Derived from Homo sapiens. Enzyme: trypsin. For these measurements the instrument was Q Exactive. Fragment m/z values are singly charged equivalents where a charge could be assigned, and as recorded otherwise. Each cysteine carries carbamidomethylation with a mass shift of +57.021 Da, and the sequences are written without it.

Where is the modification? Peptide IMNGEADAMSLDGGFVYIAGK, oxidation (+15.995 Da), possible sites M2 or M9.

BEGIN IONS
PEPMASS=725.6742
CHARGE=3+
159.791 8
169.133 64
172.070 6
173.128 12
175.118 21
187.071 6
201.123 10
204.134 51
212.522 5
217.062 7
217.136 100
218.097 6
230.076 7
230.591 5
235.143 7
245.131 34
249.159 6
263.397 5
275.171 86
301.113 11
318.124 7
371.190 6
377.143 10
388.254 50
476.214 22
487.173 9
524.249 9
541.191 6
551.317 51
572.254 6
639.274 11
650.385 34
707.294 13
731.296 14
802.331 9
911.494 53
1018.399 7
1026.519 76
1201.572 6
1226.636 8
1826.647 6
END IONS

The modified residue is M9: IMNGEADAM[Oxidation]SLDGGFVYIAGK. Checked against b2 at 245.131, b7 at 731.296 and b8 at 802.331: M9 fits, no fit for M2.

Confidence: 99%
Identified fragments: 204.134 is y2, 275.171 is y3, 388.254 is y4, 551.317 is y5, 650.385 is y6, 911.494 is y9, 1026.519 is y10, 1226.636 is y12, 245.131 is b2, 731.296 is b7, 802.331 is b8, 1018.399 is b10-H2O, 217.136 is a2, 172.070 is NG internal, 173.128 is SL-CO internal, 187.071 is GE internal, 201.123 is SL internal, 230.076 is DGG internal, 301.113 is NGE internal, 377.143 is DGGF internal